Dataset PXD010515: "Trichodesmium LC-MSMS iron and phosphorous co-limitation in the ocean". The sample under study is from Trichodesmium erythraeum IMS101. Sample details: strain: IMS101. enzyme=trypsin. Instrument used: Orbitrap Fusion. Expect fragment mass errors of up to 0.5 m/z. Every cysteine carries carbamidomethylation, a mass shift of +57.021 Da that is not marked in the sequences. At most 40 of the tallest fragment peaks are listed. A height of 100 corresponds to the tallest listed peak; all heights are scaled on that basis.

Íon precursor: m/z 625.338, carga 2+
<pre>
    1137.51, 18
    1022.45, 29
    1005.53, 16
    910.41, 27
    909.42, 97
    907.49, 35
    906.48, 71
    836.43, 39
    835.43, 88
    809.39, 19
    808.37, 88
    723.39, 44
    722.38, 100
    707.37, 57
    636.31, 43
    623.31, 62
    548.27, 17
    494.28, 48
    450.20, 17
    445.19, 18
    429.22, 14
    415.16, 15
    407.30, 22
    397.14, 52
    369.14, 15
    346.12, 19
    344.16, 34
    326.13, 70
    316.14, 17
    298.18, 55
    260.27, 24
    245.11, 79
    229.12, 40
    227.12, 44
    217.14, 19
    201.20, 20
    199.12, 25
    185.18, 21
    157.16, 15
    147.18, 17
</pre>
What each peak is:
- 147.18: y1
- 217.14: a2
- 227.12: b2-H2O
- 245.11: b2
- 260.27: y2
- 316.14: a3
- 326.13: b3-H2O
- 344.16: b3
- 397.14: b4-H2O
- 407.30: y3
- 415.16: b4
- 494.28: y4
- 623.31: y5
- 722.38: y6
- 723.39: y6 iso1
- 835.43: y7
- 836.43: y7 iso1
- 906.48: y8
- 907.49: y8 iso1
- 1005.53: y9
Ranking: {"EDVALVESFIK": 0.99}
Formula: C57H92N12O19
Cleavages seen: 9 of 10
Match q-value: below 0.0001
Protein: Fructose-1,6-bisphosphatase class 1 (fbp, Q118F5)
Protein's organism: Trichodesmium erythraeum
Residues the ladder does not order: E1-D2